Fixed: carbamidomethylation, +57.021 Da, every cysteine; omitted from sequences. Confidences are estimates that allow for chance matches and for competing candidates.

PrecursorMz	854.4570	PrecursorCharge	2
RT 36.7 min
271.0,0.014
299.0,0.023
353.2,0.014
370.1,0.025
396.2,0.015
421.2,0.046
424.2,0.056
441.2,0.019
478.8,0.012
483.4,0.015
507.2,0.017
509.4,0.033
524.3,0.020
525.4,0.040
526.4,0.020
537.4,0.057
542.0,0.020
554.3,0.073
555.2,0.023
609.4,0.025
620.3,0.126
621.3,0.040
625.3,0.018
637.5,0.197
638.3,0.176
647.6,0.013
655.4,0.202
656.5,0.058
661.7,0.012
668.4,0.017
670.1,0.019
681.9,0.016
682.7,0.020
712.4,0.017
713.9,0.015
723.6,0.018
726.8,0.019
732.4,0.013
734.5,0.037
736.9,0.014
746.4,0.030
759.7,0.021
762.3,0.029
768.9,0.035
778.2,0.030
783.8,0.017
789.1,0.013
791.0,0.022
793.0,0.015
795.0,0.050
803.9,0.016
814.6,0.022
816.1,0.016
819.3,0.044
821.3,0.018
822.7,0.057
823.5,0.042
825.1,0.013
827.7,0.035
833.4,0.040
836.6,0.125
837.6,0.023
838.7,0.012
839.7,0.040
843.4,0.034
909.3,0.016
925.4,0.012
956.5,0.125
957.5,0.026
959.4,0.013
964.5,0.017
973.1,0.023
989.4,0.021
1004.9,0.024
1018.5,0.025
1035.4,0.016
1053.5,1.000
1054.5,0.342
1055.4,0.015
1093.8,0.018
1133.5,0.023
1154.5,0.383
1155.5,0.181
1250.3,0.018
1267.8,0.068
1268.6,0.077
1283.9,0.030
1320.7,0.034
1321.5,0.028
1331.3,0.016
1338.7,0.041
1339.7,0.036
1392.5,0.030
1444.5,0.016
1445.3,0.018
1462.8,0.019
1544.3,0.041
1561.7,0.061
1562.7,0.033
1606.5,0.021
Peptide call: ANLAALTPSTM[Oxidation]DFLVK (99%)
Modified residues: oxidation on M11
Elemental formula: C76H126N18O24S
Monoisotopic mass: 1706.8913 Da
Error: +4.8 ppm
Share of listed intensity explained: 60%
Backbone bonds with an ion: 8 of 15
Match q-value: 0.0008
Protein: Aspartate aminotransferase (Tb10.70.3710, Q38BN3)
Order taken from the database: A1-L3, S9-M11, D12-V15
Explained peaks: 299.0 (b3) | 370.1 (b4) | 424.2 (b5-NH3) | 537.4 (b6-NH3) | 554.3 (b6) | 555.2 (b6 13C) | 621.3 (y5) | 637.5 (b7-H2O) | 655.4 (b7) | 656.5 (b7 13C) | 734.5 (b8-H2O) | 956.5 (y8) | 957.5 (y8 13C) | 1053.5 (y9) | 1054.5 (y9 13C) | 1154.5 (y10) | 1155.5 (y10 13C) | 1267.8 (y11) | 1320.7 (y12-H2O) | 1321.5 (y12-H2O 13C) | 1338.7 (y12) | 1339.7 (y12 13C) | 1561.7 (b15) | 1562.7 (b15 13C)

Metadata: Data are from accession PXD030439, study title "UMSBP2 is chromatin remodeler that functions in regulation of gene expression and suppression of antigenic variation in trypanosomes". Taxon: Trypanosoma brucei. The study examines whether the Trypanosoma brucei zinc-finger protein UMSBP2 acts as a chromatin remodeler. Proteins binding UMSBP2 were captured from cell lysate on an affinity column carrying UMSBP2, eluted with high salt, separated by SDS-PAGE, and gel bands were identified by LC-MS/MS. The sample: material: cell lysate; treatment: affinity pull-down with TbUMSBP2 bait; extract: high-salt eluate, SDS-PAGE gel band, tryptic digest. The peptides come from proteins digested with trypsin. Fragmentation: CID; instrument: LTQ Orbitrap. Fragments were measured at unit resolution, so match them within 0.5 m/z.